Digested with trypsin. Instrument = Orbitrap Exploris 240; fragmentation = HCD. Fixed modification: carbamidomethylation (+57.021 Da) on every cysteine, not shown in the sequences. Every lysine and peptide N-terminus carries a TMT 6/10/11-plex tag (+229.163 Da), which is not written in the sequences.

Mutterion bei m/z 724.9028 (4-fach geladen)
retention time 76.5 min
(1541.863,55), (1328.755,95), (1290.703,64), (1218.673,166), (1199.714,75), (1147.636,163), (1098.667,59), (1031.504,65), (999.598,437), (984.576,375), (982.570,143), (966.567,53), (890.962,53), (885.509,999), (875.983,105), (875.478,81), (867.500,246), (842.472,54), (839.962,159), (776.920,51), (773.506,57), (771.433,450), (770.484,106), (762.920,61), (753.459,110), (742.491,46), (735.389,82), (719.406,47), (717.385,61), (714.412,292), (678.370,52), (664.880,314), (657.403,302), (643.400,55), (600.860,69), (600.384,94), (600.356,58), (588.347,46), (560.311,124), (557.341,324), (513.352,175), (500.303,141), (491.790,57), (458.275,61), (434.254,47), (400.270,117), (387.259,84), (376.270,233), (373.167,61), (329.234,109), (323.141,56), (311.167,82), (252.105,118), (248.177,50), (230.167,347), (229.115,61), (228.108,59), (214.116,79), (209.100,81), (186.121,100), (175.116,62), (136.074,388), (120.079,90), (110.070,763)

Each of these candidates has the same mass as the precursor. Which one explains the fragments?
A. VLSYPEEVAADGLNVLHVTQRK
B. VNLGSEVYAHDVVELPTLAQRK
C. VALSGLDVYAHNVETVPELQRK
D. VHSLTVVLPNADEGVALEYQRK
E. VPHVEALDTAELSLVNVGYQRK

Chosen: C (VALSGLDVYAHNVETVPELQRK).

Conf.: 99%
Labelled peaks: b7+ = 885.509; immonium H = 110.070; y11++ = 771.433; y6+ = 999.598; immonium Y = 136.074; b8+ = 984.576; whole tag = 230.167; y9++ = 664.880; b5+ = 657.403; y10++ = 714.412; b7-H2O+ = 867.500; y1+ = 376.270; b3+ = 513.352; b10+ = 1218.673; b9+ = 1147.636; y12++ = 839.962; y6-NH3+ = 982.570; y6++ = 500.303; y12+++ = 560.311; int HN = 252.105; b2+ = 400.270; b1+ = 329.234; b6+ = 770.484; y13++ isotope = 875.983; int NV-CO = 186.121; y9+ = 1328.755; b4+ = 600.384; y4++ = 387.259; b12++ = 735.389; y13++ = 875.478; int AH = 209.100; int NV = 214.116; y8+ = 1199.714; y8++ isotope = 600.860; int LD = 229.115; y11-NH3++ = 762.920; int SGLD = 373.167; y7+ = 1098.667; y8++ = 600.356; y6-NH3++ = 491.790; y4+ = 773.506; int AHN = 323.141; y11+ = 1541.863; y3-NH3+ = 643.400; b15-H2O++ = 890.962; b8-H2O+ = 966.567; b11++ = 678.370; a6+ = 742.491